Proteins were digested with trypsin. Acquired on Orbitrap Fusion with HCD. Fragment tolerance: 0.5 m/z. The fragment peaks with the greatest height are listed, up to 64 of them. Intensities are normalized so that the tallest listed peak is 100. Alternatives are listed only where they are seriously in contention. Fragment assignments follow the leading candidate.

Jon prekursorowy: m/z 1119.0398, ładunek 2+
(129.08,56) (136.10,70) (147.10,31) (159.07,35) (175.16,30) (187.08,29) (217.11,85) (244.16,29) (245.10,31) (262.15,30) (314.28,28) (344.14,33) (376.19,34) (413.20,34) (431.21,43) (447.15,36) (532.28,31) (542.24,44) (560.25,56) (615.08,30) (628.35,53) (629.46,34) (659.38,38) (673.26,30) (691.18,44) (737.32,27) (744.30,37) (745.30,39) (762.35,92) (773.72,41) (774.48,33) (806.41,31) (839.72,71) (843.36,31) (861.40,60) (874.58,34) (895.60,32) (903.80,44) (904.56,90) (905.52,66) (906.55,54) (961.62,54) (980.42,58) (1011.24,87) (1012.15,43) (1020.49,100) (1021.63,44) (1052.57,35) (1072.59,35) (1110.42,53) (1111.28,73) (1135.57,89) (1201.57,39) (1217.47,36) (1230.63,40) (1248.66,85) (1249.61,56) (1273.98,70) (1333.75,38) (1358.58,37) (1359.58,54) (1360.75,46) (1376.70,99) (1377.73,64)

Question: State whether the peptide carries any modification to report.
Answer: Nope.

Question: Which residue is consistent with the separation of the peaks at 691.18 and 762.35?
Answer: The match is alanine (A): gap 71.17, residue mass 71.04.

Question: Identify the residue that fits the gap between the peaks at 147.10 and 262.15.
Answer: gap=115.05; residue=aspartate (D); residue mass=115.03

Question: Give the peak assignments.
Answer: [(147.10, "y1"), (262.15, "y2"), (659.38, "y5"), (806.41, "y6"), (905.52, "y7"), (1020.49, "y8"), (1135.57, "y9"), (1248.66, "y10"), (1376.70, "y11"), (839.72, "y14²⁺"), (961.62, "y16²⁺"), (1011.24, "y17²⁺"), (217.11, "b2"), (431.21, "b4"), (560.25, "b5"), (691.18, "b6"), (762.35, "b7"), (861.40, "b8"), (1217.47, "b11"), (129.08, "y1-H2O"), (244.16, "y2-H2O"), (413.20, "b4-H2O"), (542.24, "b5-H2O"), (673.26, "b6-H2O"), (744.30, "b7-H2O"), (843.36, "b8-H2O"), (1110.42, "precursor-H2O²⁺"), (1021.63, "y8 M+1"), (1249.61, "y10 M+1"), (1377.73, "y11 M+1")]

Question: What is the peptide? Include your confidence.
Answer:
1. SEVDEMAVQLDDVFRQLDK (confidence 0.99)

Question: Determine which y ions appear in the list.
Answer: y1, y2, y5, y6, y7, y8, y9, y10, y11, y14, y16 and y17.

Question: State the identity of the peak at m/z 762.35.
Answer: The peak at m/z 762.35 is the ion b7, which here means the first 7 residues (SEVDEMA), charge 1+.